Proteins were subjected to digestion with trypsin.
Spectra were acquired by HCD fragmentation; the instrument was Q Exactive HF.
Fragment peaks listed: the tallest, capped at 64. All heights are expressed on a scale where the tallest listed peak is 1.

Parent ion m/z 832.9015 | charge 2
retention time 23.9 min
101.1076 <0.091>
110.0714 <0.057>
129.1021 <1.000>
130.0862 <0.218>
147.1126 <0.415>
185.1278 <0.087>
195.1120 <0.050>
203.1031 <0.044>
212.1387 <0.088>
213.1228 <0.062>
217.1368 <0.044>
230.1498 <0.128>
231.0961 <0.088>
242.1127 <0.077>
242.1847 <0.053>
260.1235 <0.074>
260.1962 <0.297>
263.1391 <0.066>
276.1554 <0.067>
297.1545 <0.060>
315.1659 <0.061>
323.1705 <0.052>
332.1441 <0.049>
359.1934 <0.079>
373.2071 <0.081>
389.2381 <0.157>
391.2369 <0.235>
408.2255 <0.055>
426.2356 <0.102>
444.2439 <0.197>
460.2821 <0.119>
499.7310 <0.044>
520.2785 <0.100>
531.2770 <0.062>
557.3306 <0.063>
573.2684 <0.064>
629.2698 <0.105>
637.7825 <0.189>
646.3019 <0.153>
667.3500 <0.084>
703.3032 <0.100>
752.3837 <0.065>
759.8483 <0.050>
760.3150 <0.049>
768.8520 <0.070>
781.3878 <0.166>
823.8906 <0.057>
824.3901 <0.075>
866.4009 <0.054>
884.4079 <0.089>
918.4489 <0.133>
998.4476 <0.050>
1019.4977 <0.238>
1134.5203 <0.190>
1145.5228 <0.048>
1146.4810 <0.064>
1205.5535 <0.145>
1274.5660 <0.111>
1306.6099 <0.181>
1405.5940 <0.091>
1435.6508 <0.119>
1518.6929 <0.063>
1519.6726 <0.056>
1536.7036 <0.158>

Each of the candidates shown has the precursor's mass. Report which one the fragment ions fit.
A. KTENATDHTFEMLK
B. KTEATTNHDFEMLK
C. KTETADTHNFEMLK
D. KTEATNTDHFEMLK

Answer: C

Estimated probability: 0.99
Annotated peaks:
- a1, 101.1076
- immonium H, 110.0714
- y1-H2O, 129.1021
- y1-NH3, 130.0862
- y1, 147.1126
- int. TE-CO, 203.1031
- b2-H2O, 212.1387
- b2-NH3, 213.1228
- b2, 230.1498
- int. TE, 231.0961
- y2-H2O, 242.1847
- y2, 260.1962
- int. TET, 332.1441
- b3, 359.1934
- y3, 391.2369
- b9^2+, 499.7310
- y4, 520.2785
- b5, 531.2770
- b10^2+, 573.2684
- b6-NH3, 629.2698
- b11^2+, 637.7825
- b6, 646.3019
- y5, 667.3500
- b12^2+, 703.3032
- b13^2+, 759.8483
- y13^2+, 768.8520
- y6, 781.3878
- p-H2O^2+, 823.8906
- p-NH3^2+, 824.3901
- b8-H2O, 866.4009
- b8, 884.4079
- y7, 918.4489
- b9, 998.4476
- y8, 1019.4977
- y9, 1134.5203
- b10, 1145.5228
- y10, 1205.5535
- b11, 1274.5660
- y11, 1306.6099
- b12, 1405.5940
- y12, 1435.6508
- b13, 1518.6929
- y13-NH3, 1519.6726
- y13, 1536.7036